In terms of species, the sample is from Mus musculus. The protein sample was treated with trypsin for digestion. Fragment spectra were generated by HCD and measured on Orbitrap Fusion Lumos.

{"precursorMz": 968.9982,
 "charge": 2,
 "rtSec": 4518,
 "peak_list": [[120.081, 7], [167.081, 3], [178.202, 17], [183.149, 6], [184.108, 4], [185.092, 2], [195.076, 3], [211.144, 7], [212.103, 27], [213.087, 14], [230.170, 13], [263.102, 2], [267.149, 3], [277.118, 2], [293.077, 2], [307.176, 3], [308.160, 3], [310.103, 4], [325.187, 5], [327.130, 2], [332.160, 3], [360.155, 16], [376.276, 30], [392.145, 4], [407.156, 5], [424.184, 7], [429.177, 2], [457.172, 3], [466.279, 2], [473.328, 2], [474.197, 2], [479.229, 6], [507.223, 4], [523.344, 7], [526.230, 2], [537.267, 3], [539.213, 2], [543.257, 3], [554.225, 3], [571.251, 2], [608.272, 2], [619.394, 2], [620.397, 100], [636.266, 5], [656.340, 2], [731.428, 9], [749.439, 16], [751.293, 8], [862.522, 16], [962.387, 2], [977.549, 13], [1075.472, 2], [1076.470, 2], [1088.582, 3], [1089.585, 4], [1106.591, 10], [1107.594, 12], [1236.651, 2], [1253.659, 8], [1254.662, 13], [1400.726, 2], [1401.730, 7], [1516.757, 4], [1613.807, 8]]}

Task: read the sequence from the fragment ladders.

Precursor m/z = 968.9982, charge = 2+, neutral mass = 1935.982 Da.

Beginning at water plus a proton (19.018), read the y ions from the C-terminus:
y1 376.276: +357.258 = K(+229.16)
y2 523.344: +147.068 = F
y3 620.397: +97.053 = P
y4 749.439: +129.042 = E
y5 862.522: +113.083 = L/I
y6 977.549: +115.027 = D
y7 1106.591: +129.042 = E
y8 1253.659: +147.068 = F
y9 1400.726: +147.067 = F
Last y -> MH+ (whole peptide): 536.26 = an open gap

The b ions, taken from the N-terminus, build up from a proton (1.007):
b2 211.144: +210.137 = a gap (could be L/I + P, in either order)
b3 325.187: +114.043 = N
b5 537.267: +212.080 = a gap (could be D + P, in either order)
b? 1075.472: +538.205 = an open gap

What the steps support is {210.137}N{212.080}FFEDLEPFK[TMT6plex]; they leave the rest open. L is written for L/I.

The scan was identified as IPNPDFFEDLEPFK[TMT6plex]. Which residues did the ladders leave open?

IP accounts for the 210.137 gap (calc. 210.137).
PD accounts for the 212.080 gap (calc. 212.080).
Whole peptide: calculated 1935.982 Da, measured 1935.982.

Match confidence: very high, 99%
Ions assigned: 376.28 y1 +K[TMT6plex], 523.34 y2 +F, 620.40 y3 +P, 749.44 y4 +E, 862.52 y5 +L, 977.55 y6 +D, 1106.59 y7 +E, 1253.66 y8 +F, 1400.73 y9 +F, 211.14 b2 +IP, 325.19 b3 +N, 537.27 b5 +PD, 1075.47 b9, 731.43 y4-18, 1088.58 y7-18, 307.18 b3-18, 308.16 b3-17, 183.15 a2, 184.11 internal PN-28, 185.09 internal PD-28, 212.10 internal PN, 213.09 internal PD, 263.10 internal DF, 277.12 internal FE, 327.13 internal NPD, 360.16 internal PDF, 392.15 internal FED, 424.18 internal FFE, 474.20 internal NPDF, 507.22 internal PDFF, 539.21 internal DFFE, 571.25 internal PNPDF, 636.27 internal PDFFE, 751.29 internal PDFFED, 120.08 Imm-F, 230.17 tag ion, 1076.47 b9 13C, 1107.59 y7 13C